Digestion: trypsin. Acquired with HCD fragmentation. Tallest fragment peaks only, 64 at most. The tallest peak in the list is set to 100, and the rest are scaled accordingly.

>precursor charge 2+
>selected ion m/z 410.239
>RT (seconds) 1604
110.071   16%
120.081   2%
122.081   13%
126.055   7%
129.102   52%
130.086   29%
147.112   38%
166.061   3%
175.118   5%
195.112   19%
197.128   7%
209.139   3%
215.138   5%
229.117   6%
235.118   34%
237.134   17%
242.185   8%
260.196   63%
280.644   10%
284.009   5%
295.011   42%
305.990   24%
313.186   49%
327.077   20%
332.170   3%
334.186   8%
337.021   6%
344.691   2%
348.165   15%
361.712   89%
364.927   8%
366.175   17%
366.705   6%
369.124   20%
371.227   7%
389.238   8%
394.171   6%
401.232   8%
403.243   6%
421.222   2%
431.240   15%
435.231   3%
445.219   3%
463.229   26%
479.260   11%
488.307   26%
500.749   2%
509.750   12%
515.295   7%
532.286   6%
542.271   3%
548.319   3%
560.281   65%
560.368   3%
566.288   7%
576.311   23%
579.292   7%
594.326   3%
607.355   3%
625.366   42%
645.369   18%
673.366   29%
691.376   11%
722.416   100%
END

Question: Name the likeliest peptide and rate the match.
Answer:
1. PPHVELK (99%)

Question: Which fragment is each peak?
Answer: {"110.071": "Imm-H", "129.102": "y1-H2O", "130.086": "y1-NH3", "147.112": "y1", "195.112": "b2", "209.139": "HV-CO internal", "229.117": "VE internal", "235.118": "PH internal", "237.134": "HV internal", "242.185": "y2-H2O", "260.196": "y2", "280.644": "b5²⁺", "313.186": "y5²⁺", "332.170": "b3", "334.186": "PHV internal", "348.165": "HVE-H2O internal", "361.712": "y6²⁺", "366.175": "HVE internal", "371.227": "y3-H2O", "389.238": "y3", "401.232": "p-H2O²⁺", "403.243": "a4", "431.240": "b4", "463.229": "PHVE internal", "479.260": "HVEL internal", "488.307": "y4", "532.286": "a5", "542.271": "b5-H2O", "560.281": "b5", "576.311": "PHVEL internal", "607.355": "y5-H2O", "625.366": "y5", "645.369": "a6", "673.366": "b6", "722.416": "y6"}

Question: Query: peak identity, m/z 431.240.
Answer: The signal at m/z 431.240 corresponds to b4, namely the first 4 residues (PPHV), charge 1+.

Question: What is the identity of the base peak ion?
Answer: m/z 722.416 is due to y6, that is, the last 6 residues (PHVELK), charge 1+.

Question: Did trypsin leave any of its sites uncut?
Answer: No, none.

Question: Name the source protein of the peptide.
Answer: Testis-expressed protein 2 (TEX2, Q8IWB9), residues 1053 to 1059.